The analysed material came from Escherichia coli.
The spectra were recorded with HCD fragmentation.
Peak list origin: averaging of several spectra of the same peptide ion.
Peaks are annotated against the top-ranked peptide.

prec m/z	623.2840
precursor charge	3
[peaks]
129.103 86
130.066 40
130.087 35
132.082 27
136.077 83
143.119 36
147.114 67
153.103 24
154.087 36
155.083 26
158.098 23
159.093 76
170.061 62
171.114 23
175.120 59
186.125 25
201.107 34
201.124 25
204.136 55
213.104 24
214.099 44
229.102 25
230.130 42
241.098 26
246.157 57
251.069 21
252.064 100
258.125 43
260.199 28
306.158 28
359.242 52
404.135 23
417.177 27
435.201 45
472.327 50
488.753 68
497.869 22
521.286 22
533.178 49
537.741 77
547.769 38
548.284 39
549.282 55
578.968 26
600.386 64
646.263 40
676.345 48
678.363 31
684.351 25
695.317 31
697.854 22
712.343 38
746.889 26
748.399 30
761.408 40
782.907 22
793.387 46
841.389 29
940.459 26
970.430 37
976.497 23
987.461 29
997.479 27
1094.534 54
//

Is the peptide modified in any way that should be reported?
Yes, list phosphorylation on H2.

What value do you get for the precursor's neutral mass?
Using (m/z − 1.00728) × 3, the mass is 1866.830 Da.

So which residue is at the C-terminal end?
Lysine (K)

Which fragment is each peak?
m/z 129.103: y1-18
m/z 147.114: y1
m/z 204.136: y2
m/z 1094.534: y10
m/z 533.178: b4
m/z 793.387: y7
m/z 646.263: b5
m/z 547.769: y10^2
m/z 130.087: y1-17
m/z 678.363: y6
m/z 997.479: y9
m/z 940.459: y8
m/z 186.125: y2-18
m/z 404.135: b3

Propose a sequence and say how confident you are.
SH(+79.97)VELQPGFDFQQAGK [99%]

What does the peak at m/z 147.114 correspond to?
Assignment for m/z 147.114: y1, i.e. the last residue (K), charge 1+.

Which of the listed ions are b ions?
b3, b4 and b5.

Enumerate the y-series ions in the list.
y1, y2, y6, y7, y8, y9 and y10.